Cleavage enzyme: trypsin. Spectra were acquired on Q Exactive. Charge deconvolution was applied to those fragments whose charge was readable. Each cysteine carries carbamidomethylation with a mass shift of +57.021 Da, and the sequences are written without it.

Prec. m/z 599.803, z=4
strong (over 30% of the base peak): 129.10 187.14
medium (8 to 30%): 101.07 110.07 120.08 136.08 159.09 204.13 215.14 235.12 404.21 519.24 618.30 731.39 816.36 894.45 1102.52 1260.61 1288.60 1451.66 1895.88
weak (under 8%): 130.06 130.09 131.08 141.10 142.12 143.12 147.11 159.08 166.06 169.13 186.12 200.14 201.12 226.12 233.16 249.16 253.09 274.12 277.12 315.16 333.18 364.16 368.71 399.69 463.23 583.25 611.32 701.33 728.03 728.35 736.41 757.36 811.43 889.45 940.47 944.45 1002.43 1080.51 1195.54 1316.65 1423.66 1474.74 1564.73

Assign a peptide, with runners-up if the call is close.
TISAKPHEVTHDWYIVDAEGK
Match confidence: almost certain

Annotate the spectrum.
| m/z | ion |
|---|---|
| 147.11 | y1 +K |
| 204.13 | y2 +G |
| 333.18 | y3 +E |
| 404.21 | y4 +A |
| 519.24 | y5 +D |
| 618.30 | y6 +V |
| 731.39 | y7 +I |
| 894.45 | y8 +Y |
| 1895.88 | y16 |
| 728.03 | y19+++ +SAK |
| 215.14 | b2 +TI |
| 1316.65 | b12 |
| 129.10 | y1-H2O |
| 130.09 | y1-NH3 |
| 186.12 | y2-H2O |
| 315.16 | y3-H2O |
| 187.14 | a2 |
| 131.08 | internal-SA-CO |
| 159.08 | internal-SA |
| 200.14 | internal-AK |
| 201.12 | internal-IS |
| 235.12 | internal-PH |
| 253.09 | internal-HD |
| 364.16 | internal-PHE |
| 463.23 | internal-PHEV |
| 701.33 | internal-PHEVTH |
| 110.07 | immonium H |
| 136.08 | immonium Y |
| 159.09 | immonium W |

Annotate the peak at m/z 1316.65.
What appears at m/z 1316.65 is b12, namely the first 12 residues (TISAKPHEVTHD), charge 1+.

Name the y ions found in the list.
y1, y2, y3, y4, y5, y6, y7, y8, y16 and y19.